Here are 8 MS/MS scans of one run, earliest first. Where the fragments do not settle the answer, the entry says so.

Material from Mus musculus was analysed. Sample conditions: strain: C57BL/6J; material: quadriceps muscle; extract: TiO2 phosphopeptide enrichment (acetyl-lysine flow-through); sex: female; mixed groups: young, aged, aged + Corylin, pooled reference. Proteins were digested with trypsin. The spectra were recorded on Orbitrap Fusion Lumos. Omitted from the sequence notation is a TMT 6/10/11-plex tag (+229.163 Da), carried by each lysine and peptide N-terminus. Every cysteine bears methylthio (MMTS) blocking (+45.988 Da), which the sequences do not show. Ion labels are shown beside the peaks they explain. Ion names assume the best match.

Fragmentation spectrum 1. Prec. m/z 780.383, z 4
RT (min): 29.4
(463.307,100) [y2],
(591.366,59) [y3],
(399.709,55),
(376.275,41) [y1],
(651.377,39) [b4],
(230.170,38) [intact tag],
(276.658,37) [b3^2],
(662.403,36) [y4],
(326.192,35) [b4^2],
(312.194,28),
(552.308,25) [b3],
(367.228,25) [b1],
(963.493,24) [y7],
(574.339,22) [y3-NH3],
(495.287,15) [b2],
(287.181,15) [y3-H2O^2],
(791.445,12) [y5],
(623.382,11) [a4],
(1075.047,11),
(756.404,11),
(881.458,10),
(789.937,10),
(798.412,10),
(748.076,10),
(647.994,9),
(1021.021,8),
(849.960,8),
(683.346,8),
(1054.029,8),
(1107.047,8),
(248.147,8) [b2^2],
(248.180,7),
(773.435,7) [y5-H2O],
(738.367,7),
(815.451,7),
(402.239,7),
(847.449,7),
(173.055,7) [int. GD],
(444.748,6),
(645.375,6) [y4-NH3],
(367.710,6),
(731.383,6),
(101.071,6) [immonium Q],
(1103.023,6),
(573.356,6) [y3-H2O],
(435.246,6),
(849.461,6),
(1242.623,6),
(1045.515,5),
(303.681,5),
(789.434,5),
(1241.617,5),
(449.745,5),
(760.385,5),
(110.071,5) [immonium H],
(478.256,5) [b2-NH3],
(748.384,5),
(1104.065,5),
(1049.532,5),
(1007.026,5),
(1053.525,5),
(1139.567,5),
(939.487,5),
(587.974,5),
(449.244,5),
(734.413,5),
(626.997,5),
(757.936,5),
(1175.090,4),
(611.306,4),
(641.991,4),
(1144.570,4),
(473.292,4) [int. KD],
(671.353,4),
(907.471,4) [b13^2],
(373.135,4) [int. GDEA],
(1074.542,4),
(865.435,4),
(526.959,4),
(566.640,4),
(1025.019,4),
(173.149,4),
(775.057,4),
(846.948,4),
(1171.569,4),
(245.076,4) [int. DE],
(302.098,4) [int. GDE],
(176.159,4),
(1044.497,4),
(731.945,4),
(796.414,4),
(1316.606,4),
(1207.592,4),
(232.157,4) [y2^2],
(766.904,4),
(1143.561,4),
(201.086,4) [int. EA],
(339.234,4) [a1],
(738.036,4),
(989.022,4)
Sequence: HQGVMVGMGQKDSY(ph)VGDEAQSK
Reliability: moderate
Other candidates: HQGVMVGMGQKDS(ph)YVGDEAQSK (very low)
The fragments leave the site open.
Neutral mass: 3117.503 Da

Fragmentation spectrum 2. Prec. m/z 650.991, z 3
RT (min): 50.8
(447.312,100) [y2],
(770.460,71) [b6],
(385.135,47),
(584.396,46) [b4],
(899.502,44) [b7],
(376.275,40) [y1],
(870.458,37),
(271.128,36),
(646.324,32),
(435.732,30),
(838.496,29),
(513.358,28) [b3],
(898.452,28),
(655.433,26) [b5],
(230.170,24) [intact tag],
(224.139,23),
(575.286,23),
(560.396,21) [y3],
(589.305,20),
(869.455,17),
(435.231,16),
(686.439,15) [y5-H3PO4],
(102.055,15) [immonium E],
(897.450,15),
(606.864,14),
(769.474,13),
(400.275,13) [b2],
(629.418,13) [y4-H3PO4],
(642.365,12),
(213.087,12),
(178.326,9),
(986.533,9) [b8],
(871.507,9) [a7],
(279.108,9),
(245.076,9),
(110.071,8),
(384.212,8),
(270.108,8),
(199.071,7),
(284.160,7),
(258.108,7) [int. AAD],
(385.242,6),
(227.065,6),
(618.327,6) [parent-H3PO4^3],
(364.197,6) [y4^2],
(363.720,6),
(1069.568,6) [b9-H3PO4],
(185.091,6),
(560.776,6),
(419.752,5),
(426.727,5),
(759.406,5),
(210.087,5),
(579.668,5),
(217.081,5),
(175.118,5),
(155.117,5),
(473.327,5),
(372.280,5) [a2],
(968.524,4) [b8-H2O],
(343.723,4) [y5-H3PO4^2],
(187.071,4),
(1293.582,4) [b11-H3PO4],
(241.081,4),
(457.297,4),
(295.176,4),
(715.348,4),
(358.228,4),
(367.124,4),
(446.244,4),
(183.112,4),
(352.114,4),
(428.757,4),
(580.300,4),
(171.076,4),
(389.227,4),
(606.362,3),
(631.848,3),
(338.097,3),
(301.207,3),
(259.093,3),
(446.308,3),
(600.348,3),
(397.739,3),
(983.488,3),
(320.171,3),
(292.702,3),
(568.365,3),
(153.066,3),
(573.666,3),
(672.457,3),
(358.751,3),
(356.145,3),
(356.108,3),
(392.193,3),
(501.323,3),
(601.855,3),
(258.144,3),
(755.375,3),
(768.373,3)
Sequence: GILAADEST(ph)GS(ph)IAK
Reliability: high
Other candidates: GILAADES(ph)TGS(ph)IAK (very low)
The fragments leave the site open.
Chemical formula: C72[13C]8H139N17[15N]2O32P2
Bond coverage: 11 of 13
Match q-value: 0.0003
Neutral mass: 1949.951 Da

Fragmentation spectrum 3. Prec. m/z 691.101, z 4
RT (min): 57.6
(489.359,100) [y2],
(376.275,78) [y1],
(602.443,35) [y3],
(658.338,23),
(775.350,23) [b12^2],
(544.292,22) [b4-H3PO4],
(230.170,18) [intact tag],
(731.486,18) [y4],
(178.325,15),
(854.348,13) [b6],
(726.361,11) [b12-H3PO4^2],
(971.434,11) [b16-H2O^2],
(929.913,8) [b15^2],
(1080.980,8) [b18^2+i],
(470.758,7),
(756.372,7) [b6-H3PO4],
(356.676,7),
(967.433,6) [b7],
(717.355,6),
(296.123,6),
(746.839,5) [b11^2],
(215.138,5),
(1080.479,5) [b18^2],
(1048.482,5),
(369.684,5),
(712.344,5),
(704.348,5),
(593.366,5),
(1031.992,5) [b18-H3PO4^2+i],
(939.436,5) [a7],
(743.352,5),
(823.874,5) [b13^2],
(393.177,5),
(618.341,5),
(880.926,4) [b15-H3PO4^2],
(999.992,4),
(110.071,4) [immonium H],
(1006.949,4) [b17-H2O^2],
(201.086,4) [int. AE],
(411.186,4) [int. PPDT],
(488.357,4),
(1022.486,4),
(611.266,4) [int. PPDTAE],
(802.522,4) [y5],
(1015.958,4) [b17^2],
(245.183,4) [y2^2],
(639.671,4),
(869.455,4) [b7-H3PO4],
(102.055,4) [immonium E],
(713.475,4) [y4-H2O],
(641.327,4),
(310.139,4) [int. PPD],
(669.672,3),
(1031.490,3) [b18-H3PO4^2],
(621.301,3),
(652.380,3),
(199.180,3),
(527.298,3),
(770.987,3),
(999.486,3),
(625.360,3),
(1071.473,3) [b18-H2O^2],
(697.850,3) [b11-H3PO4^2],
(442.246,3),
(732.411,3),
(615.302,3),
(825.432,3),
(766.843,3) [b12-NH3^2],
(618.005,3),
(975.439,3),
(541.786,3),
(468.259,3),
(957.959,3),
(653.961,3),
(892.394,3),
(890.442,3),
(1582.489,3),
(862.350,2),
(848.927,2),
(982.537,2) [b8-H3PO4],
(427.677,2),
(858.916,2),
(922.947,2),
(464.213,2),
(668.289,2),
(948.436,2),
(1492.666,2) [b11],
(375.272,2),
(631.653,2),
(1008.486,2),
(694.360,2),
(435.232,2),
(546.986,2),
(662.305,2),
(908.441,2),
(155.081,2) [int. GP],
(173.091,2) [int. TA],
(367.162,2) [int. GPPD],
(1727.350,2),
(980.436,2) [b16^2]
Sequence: GSTS(ph)PDLLM(ox)HQGPPDTAEIIK
Reliability: moderate
Other candidates: GST(ph)SPDLLM(ox)HQGPPDTAEIIK (very low); GS(ph)TSPDLLM(ox)HQGPPDTAEIIK (very low)
The fragments leave the site open.
Neutral mass: 2760.375 Da

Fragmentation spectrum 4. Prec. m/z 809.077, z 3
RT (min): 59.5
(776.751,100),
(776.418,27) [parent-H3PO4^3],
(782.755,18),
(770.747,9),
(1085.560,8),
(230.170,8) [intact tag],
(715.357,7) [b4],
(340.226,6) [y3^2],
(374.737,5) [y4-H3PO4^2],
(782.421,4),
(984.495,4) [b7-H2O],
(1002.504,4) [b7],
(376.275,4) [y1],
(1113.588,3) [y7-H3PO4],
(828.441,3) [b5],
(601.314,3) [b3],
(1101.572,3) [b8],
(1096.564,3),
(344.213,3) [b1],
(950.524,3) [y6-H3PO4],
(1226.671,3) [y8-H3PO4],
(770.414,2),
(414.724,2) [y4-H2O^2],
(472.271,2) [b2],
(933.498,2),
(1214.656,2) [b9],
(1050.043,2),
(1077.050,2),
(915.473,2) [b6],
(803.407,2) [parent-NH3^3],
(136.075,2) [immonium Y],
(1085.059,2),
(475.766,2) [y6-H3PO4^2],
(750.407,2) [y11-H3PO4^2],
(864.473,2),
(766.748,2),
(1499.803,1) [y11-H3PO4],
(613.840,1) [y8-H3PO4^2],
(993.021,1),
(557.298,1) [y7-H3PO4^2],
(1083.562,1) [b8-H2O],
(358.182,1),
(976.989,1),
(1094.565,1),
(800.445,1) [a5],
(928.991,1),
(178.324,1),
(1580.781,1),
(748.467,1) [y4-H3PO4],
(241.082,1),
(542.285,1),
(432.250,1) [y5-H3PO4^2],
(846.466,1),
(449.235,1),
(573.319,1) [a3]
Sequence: NQENISSVLYSDS(ph)FRK
Reliability: very high
Chemical formula: C97[13C]8H168N25[15N]2O36P
Bond coverage: 11 of 15
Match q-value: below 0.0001
Neutral mass: 2424.209 Da

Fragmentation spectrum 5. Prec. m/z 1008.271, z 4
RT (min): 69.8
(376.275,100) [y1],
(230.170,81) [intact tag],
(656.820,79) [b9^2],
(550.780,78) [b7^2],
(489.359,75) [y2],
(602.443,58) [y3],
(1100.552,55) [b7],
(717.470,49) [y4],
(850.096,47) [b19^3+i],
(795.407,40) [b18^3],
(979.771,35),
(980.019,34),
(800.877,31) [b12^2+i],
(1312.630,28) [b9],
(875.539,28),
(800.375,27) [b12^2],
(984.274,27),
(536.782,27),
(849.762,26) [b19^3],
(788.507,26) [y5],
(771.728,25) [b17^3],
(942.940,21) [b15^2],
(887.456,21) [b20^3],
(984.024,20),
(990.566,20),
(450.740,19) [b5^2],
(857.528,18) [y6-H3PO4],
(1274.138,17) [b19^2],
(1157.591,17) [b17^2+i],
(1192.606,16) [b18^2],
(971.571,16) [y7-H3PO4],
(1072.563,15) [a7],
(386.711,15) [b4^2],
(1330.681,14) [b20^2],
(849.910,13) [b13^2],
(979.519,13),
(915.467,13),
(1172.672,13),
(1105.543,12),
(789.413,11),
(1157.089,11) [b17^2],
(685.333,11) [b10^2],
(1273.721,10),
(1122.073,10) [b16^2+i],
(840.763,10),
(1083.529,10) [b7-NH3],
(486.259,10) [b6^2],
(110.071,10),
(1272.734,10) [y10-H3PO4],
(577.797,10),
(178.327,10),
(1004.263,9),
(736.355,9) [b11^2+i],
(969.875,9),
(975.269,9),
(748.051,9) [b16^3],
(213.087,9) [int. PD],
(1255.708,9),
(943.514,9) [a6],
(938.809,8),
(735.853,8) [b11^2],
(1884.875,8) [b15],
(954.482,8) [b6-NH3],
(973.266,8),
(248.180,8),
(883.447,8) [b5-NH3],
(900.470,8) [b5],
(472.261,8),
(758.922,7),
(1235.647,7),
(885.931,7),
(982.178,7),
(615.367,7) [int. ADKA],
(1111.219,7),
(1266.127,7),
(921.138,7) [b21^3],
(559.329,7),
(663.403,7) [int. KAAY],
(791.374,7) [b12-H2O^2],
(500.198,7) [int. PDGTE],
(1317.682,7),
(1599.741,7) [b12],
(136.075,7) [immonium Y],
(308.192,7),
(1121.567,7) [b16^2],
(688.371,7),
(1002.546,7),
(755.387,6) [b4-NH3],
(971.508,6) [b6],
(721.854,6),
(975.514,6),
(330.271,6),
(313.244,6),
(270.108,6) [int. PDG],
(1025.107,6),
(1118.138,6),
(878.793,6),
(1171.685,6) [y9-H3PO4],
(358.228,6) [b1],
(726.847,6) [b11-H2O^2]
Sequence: QREEQAEPDGTEVADKAAYLTSLNS(ph)ADLLK
Reliability: moderate
Other candidates: QREEQAEPDGTEVADKAAYLTS(ph)LNSADLLK (very low)
The fragments leave the site open.
Protein match: Myosin-4 (Myh4, Q5SX39)
Neutral mass: 4029.055 Da

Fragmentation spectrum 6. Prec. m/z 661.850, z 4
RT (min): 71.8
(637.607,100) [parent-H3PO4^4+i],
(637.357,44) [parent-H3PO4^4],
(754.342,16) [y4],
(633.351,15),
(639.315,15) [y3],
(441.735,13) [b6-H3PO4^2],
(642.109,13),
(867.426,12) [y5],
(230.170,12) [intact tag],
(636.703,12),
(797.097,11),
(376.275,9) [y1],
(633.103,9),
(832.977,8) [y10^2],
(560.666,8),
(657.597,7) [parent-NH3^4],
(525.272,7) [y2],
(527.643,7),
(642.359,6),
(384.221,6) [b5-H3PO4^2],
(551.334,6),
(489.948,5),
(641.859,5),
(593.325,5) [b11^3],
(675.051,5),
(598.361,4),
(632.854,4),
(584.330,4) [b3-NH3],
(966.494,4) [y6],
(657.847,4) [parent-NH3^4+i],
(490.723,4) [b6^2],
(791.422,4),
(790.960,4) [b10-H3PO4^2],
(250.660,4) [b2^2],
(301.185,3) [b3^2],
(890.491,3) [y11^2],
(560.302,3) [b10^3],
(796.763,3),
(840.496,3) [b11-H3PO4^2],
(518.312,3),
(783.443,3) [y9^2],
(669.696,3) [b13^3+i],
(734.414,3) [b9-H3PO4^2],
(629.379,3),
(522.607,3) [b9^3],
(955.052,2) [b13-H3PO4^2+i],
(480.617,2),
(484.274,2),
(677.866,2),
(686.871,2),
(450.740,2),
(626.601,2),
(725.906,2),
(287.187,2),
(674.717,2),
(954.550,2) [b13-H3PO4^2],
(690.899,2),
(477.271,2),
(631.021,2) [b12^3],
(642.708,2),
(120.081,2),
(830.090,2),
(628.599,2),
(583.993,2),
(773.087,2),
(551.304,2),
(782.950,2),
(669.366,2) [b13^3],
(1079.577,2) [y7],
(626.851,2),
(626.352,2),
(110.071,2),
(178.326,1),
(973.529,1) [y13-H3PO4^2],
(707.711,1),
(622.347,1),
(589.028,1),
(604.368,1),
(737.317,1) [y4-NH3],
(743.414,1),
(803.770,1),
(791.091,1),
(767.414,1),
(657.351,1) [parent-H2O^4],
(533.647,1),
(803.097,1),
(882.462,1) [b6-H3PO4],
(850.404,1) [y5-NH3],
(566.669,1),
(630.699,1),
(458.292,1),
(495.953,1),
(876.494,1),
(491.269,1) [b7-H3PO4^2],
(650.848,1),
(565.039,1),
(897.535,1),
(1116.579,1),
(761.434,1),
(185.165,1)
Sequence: NRTPS(ph)DVKELVLDNCK
Reliability: high
Chemical formula: C101[13C]12H194N26[15N]3O36PS2
Bond coverage: 12 of 15
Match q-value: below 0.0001
Protein match: Acidic leucine-rich nuclear phosphoprotein 32 family member A (Anp32a, O35381)
Neutral mass: 2643.371 Da

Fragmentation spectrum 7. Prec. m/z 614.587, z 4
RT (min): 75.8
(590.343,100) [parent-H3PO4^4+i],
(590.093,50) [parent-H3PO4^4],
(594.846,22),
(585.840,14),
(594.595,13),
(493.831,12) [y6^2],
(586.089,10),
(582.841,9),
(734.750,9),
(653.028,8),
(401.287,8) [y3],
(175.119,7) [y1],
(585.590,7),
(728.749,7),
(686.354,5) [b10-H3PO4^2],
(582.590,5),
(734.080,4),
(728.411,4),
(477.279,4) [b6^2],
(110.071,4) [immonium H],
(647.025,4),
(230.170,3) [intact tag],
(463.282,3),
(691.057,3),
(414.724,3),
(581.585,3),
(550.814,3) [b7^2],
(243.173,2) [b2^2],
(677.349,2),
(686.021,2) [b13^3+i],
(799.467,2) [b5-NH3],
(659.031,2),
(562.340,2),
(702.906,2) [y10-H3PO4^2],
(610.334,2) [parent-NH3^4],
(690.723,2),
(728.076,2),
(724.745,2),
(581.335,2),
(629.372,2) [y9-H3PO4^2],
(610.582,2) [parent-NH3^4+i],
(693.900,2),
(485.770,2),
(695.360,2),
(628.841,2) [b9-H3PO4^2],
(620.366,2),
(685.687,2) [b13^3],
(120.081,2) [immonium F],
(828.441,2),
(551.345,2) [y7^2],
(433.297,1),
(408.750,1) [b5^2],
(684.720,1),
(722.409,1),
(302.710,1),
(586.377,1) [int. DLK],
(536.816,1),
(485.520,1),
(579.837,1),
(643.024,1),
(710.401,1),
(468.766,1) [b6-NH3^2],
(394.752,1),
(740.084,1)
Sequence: VRFPSHFSS(ph)DLKDLLR
Reliability: low
Other candidates: VRFPSHFS(ph)SDLKDLLR (very low)
The fragments leave the site open.
Neutral mass: 2454.319 Da

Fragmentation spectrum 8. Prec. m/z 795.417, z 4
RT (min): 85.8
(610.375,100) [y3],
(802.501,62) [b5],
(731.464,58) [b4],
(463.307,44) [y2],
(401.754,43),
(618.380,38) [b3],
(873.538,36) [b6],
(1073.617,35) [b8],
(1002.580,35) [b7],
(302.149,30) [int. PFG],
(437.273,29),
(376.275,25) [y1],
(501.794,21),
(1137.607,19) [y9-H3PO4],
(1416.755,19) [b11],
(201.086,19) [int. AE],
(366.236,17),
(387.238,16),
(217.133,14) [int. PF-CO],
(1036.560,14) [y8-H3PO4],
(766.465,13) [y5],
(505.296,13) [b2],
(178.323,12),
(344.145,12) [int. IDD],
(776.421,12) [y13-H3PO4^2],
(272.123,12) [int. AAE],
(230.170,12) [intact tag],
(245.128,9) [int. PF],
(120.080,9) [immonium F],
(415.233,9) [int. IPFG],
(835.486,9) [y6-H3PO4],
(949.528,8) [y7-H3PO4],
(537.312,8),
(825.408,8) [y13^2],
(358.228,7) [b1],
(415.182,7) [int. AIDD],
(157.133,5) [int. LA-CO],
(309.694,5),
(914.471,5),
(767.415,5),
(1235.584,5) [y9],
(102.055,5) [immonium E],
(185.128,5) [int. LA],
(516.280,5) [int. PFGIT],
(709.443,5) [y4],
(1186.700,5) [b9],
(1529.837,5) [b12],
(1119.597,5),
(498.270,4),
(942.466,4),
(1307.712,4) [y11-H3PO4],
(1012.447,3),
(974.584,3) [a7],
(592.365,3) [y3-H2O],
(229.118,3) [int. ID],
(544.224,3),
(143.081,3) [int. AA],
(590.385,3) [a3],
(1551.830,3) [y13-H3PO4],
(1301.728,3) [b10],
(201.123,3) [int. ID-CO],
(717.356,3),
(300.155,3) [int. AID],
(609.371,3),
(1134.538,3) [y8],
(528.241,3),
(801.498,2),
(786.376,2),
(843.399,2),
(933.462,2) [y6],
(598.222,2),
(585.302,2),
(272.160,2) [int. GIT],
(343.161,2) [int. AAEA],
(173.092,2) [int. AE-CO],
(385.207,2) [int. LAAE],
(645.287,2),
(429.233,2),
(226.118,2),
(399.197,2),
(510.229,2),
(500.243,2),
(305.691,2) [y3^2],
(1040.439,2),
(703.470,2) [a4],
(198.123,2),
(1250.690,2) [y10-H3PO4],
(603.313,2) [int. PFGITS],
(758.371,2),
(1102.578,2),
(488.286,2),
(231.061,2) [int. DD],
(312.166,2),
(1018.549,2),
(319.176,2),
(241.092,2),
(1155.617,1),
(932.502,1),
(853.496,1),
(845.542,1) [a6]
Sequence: QFLLAAEAIDDIPFGITSNS(ph)GVFSK
Reliability: high
Other candidates: QFLLAAEAIDDIPFGITS(ph)NSGVFSK (very low)
The fragments leave the site open.
Chemical formula: C137[13C]8H227N30[15N]2O45P
Bond coverage: 20 of 24
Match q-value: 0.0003
Protein match: Protein disulfide-isomerase (P4hb, P09103)
Neutral mass: 3177.639 Da